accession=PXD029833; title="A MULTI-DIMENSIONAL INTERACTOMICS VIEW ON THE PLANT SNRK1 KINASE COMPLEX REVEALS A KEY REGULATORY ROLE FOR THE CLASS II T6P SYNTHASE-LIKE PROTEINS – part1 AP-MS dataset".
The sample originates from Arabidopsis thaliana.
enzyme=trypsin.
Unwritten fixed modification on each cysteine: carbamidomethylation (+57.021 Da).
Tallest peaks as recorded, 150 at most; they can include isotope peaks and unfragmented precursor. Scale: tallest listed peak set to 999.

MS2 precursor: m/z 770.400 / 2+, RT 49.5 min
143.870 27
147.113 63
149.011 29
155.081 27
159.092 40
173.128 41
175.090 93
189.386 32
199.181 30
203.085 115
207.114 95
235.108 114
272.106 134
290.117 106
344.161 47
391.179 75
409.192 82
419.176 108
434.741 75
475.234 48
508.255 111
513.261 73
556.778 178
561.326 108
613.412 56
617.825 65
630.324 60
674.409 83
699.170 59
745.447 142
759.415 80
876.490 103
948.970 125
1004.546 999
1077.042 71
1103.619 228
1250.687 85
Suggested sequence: MASFVGAMAISDLVK
ID confidence: secure
Mods: none
Bonds covered: 9 of 14
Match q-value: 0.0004
Source protein: T-complex protein 1 subunit beta (CCT2, Q940P8)
Protein's organism: Arabidopsis thaliana
Stretches of unproven order: M1-A2, G6-A7, S11-V14
Interpreted peaks: 147.113 -> y1+ | 561.326 -> y5+ | 674.409 -> y6+ | 745.447 -> y7+ | 876.490 -> y8+ | 1004.546 -> y10+ | 1103.619 -> y11+ | 1250.687 -> y12+ | 203.085 -> b2+ | 290.117 -> b3+ | 272.106 -> b3-H2O+ | 419.176 -> b4-H2O+ | 175.090 -> a2+ | 207.114 -> SF-CO internal | 235.108 -> SF internal